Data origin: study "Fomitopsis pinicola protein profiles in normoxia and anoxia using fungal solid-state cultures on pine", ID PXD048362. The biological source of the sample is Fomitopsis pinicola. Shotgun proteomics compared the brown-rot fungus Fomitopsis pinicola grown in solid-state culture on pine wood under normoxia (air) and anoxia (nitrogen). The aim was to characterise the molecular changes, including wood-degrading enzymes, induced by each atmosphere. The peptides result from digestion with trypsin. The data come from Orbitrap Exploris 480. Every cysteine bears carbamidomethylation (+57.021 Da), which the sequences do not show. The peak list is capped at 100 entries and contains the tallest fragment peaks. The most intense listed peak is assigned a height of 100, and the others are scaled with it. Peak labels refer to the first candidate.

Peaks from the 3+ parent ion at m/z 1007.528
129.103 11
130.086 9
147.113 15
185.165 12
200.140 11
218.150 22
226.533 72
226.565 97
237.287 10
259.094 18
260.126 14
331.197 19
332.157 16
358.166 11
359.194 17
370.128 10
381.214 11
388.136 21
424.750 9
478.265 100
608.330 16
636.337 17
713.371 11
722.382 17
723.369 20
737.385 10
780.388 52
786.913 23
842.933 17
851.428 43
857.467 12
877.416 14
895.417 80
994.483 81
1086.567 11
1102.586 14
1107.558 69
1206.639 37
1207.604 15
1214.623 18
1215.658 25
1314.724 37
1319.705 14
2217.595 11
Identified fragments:
ion	m/z
y1 +K	147.113
y2 +A	218.150
y3 +Y	381.214
y4 +P	478.265
y6 +GT	636.337
y7 +S	723.369
y8 +G	780.388
y9 +D	895.417
y10 +V	994.483
y11 +L	1107.558
y12 +V	1206.639
y13 +I	1319.705
b3 +TTG	260.126
b4 +V	359.194
b11	1102.586
b12 +L	1215.658
b12^2+	608.330
b13 +V	1314.724
b14^2+ +E	722.382
b15^2+ +E	786.913
b16^2+ +E	851.428
y1-H2O	129.103
y1-NH3	130.086
y2-H2O	200.140
y9-H2O	877.416
y21-H2O^2+	1086.567
b14-H2O^2+	713.371
a4	331.197
internal EE	259.094
internal EEE-H2O	370.128
internal EEE	388.136
Peptide candidates: {"TTGVTENKTGLLVEEEIVLVDGSGTPYAK": "almost certain, 99%"}
Modifications: none; Elemental formula: C132H218N32O48; Monoisotopic mass: 3019.5601 Da; Matched intensity: 74%; Precursor neutral mass: 3019.562 Da